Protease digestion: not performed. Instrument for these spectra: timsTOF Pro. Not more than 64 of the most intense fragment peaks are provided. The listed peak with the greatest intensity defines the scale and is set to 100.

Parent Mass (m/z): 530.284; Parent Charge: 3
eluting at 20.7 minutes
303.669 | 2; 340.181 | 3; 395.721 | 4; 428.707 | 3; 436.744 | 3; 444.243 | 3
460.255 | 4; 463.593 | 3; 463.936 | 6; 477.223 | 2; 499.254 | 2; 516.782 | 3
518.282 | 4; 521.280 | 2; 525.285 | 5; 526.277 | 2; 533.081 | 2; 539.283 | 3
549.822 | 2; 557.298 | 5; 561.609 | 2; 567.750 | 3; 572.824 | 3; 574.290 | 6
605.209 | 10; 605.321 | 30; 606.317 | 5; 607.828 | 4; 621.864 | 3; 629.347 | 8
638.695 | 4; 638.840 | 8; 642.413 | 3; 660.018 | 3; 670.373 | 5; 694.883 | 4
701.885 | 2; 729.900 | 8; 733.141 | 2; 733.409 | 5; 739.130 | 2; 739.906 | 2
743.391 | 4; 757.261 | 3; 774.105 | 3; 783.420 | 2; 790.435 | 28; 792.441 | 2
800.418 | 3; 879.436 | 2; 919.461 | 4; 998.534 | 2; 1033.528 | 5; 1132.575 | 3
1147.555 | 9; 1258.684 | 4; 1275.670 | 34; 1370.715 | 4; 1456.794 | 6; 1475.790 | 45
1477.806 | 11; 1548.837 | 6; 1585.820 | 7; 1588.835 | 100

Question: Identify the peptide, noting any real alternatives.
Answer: (+42.01)-ASLKDLEGKWRLM (confident, 99%)

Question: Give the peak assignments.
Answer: 395.721 -> y6++; 444.243 -> int. SLKD; 463.593 -> y11+++; 516.782 -> y8++; 539.283 -> b5-H2O; 557.298 -> b5; 574.290 -> y9++; 605.321 -> y4; 629.347 -> y10-H2O++; 670.373 -> b6; 694.883 -> y11++; 729.900 -> y12-NH3++; 733.409 -> y5; 790.435 -> y6; 919.461 -> y7; 1275.670 -> y10; 1475.790 -> y12; 1588.835 -> precursor